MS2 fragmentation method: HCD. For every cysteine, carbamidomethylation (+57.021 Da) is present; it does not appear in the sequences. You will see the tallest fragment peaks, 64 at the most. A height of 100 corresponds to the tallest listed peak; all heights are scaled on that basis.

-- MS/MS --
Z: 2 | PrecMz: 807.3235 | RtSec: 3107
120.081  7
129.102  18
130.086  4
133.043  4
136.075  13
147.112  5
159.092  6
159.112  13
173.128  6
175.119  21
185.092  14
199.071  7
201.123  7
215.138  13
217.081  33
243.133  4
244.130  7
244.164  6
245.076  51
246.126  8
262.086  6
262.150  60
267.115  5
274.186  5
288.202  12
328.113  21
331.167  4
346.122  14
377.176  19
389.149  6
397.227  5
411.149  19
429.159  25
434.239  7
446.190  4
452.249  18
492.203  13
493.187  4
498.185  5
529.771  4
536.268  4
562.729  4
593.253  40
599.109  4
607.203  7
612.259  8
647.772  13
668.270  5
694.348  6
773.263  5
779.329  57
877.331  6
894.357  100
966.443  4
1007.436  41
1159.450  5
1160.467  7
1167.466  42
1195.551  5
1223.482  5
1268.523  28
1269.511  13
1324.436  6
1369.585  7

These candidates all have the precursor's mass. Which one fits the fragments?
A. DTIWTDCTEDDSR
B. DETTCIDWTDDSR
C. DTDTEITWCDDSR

Selected: B, DETTCIDWTDDSR. Matched b and y ions stand at 5 for A, 14 for B and 5 for C.

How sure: confident
Peak annotations:
133.043: C(cam) immonium
159.092: W immonium
175.119: y1
217.081: a2
245.076: b2
262.086: internal-TC
262.150: y2
328.113: b3-H2O
346.122: b3
377.176: y3
389.149: internal-CID
429.159: b4-H2O
492.203: y4
593.253: y5
607.203: b5
779.329: y6
877.331: y7-NH3
894.357: y7
1007.436: y8
1167.466: y9
1268.523: y10
1369.585: y11